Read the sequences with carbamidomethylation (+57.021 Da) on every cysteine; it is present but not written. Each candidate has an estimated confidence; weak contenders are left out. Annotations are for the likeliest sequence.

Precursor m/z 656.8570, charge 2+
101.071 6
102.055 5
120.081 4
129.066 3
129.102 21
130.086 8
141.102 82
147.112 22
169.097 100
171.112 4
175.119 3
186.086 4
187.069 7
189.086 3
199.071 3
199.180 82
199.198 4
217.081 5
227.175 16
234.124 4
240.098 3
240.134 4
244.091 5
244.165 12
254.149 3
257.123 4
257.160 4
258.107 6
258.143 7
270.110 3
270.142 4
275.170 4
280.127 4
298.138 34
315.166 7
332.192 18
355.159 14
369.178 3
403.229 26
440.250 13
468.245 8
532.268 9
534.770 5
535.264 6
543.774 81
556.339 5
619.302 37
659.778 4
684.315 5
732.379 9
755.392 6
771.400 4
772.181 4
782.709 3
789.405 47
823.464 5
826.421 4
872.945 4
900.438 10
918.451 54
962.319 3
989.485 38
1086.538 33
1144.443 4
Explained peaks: [(147.112, "y1 +K"), (275.170, "y2 +Q"), (332.192, "y3 +G"), (403.229, "y4 +A"), (532.268, "y5 +E"), (619.302, "y6 +S"), (732.379, "y7 +L"), (789.405, "y8 +G"), (918.451, "y9 +E"), (989.485, "y10 +A"), (1086.538, "y11 +P"), (543.774, "y11 2+"), (227.175, "b2 +LI"), (129.102, "y1-H2O"), (130.086, "y1-NH3"), (257.160, "y2-H2O"), (258.143, "y2-NH3"), (315.166, "y3-NH3"), (771.400, "y8-H2O"), (900.438, "y9-H2O"), (534.770, "y11-H2O 2+"), (535.264, "y11-NH3 2+"), (199.180, "a2"), (129.066, "int(AG)"), (141.102, "int(PA-CO)"), (169.097, "int(PA)"), (171.112, "int(GL)"), (186.086, "int(GQ)"), (187.069, "int(EG)"), (189.086, "int(SE-CO)"), (199.071, "int(SE-H2O)"), (217.081, "int(SE)"), (240.098, "int(AEG-H2O)"), (257.123, "int(AGQ)"), (258.107, "int(AEG)"), (280.127, "int(PAE-H2O)"), (298.138, "int(PAE)"), (355.159, "int(PAEG)"), (468.245, "int(PAEGL)"), (101.071, "immonium Q"), (102.055, "immonium E")]
Sequences that fit: {"LIPAEGLSEAGQK": "99%"}
Molecular formula: C57H97N15O20
Calculated monoisotopic mass: 1311.7034 Da
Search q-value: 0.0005

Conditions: Protease used: trypsin. Data were collected with HCD fragmentation on Q Exactive.